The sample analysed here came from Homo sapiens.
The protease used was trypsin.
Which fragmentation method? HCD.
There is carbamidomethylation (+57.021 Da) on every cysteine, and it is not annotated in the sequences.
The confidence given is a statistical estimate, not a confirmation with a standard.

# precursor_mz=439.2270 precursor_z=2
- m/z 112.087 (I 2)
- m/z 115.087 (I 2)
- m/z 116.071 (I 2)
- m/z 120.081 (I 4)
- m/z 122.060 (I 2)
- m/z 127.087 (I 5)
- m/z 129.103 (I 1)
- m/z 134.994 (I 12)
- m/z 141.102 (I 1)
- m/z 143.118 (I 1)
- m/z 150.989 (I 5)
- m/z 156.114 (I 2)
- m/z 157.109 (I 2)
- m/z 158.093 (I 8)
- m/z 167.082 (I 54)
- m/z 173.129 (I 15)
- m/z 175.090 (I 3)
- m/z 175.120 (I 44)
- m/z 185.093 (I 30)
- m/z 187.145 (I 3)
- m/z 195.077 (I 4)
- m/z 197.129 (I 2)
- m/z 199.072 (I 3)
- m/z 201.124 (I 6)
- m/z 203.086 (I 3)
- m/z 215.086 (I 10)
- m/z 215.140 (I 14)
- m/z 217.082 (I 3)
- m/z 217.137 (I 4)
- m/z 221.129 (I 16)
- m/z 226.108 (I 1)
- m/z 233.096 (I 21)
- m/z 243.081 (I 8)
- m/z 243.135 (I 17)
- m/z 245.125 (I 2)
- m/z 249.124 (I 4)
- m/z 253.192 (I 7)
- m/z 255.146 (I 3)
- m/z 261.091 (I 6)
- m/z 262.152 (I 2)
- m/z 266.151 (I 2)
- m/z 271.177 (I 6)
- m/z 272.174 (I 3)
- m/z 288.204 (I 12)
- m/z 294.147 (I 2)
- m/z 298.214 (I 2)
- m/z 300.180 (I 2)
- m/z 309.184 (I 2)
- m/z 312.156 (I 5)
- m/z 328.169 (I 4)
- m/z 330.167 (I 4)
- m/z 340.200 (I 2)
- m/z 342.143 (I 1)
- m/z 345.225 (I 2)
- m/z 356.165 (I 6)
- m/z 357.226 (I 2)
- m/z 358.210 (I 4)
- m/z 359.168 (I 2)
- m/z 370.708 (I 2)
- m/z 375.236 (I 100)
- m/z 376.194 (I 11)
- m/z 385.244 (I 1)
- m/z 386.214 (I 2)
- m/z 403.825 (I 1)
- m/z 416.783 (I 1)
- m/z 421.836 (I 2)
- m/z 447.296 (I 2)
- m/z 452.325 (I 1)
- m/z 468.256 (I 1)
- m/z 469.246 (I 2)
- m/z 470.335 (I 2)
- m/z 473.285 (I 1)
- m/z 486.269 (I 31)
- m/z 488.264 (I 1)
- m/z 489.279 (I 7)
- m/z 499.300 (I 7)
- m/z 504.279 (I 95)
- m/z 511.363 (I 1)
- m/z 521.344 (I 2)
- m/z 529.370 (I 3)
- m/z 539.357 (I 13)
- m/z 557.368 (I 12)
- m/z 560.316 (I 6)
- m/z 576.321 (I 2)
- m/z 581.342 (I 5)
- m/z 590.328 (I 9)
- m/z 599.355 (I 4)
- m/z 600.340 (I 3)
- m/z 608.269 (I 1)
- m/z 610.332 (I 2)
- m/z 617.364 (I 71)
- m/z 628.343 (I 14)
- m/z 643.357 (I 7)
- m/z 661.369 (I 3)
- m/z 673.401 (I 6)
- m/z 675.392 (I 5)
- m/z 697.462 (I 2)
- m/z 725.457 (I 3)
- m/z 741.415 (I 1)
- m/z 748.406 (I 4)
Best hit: EMLESIR
Confidence in the match: 99%
Modified residues: none
Calculated mass: 876.4375 Da
Mass error: +2.2 ppm
Protein match: BBSome complex member BBS1 (BBS1, Q8NFJ9)
Position in protein: 154-160
Order not fixed by the main ion series: none
Peaks accounted for:
- 112.087: R-NH3 immonium
- 157.109: y_1-H2O+
- 158.093: y_1-NH3+
- 173.129: int SI-CO
- 175.120: y_1+
- 199.072: int ES-H2O
- 201.124: int SI
- 215.140: int LE-CO
- 217.082: int ES
- 233.096: a_2+
- 243.081: b_2-H2O+
- 243.135: int LE
- 261.091: b_2+
- 271.177: y_2-NH3+
- 288.204: y_2+
- 300.180: y_5-H2O++
- 309.184: y_5++
- 312.156: int LES-H2O
- 330.167: int LES
- 356.165: b_3-H2O+
- 357.226: y_3-H2O+
- 358.210: y_3-NH3+
- 375.236: y_3+
- 486.269: y_4-H2O+
- 504.279: y_4+
- 599.355: y_5-H2O+
- 600.340: y_5-NH3+
- 617.364: y_5+
- 748.406: y_6+